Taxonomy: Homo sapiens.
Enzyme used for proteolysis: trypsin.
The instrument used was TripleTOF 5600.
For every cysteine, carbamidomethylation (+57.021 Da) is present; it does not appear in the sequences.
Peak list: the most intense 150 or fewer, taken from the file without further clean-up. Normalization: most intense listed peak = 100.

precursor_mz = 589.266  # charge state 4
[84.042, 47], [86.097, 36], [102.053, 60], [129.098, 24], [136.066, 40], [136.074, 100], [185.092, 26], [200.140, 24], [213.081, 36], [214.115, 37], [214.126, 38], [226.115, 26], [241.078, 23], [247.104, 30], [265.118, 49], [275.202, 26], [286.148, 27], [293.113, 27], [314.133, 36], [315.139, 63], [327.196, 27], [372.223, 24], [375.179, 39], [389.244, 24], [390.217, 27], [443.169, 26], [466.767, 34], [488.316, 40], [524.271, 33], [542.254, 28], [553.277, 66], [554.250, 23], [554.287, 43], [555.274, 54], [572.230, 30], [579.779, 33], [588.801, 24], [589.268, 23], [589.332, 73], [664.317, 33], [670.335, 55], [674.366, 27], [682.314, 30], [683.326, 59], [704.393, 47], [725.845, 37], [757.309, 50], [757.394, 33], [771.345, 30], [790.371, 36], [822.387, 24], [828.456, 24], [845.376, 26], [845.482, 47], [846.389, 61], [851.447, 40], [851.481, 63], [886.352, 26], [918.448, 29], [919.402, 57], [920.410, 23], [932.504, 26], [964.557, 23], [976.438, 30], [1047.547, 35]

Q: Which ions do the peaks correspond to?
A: 275.202 y2 +KK, 389.244 y3 +N, 488.316 y4 +V, 845.482 y8, 932.504 y9 +S, 466.767 y9++, 1047.547 y10 +D, 524.271 y10++, 670.335 y12++ +YE, 315.139 b2 +WQ, 757.309 b6, 886.352 b7 +E, 372.223 y3-NH3, 828.456 y8-NH3, 579.779 y11-H2O++, 725.845 y13-H2O++, 790.371 y14-H2O++, 314.133 PDT internal, 102.053 Imm-E, 136.074 Imm-Y

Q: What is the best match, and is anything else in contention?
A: WQPDTEEEYEDSSGNVVNKK
Assignment confidence: firm
Lower-ranked matches: -

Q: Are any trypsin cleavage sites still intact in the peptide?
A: Yes; the enzyme missed 1, after K19.

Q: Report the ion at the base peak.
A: That peak, m/z 136.074, is Imm-Y: the immonium ion of tyrosine.

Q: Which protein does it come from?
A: Splicing factor 3A subunit 3 (SF3A3, Q12874), residues 471 to 490.

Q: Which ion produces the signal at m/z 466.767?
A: The annotation at m/z 466.767 is y9++, which stands for the last 9 residues (SSGNVVNKK), charge 2+.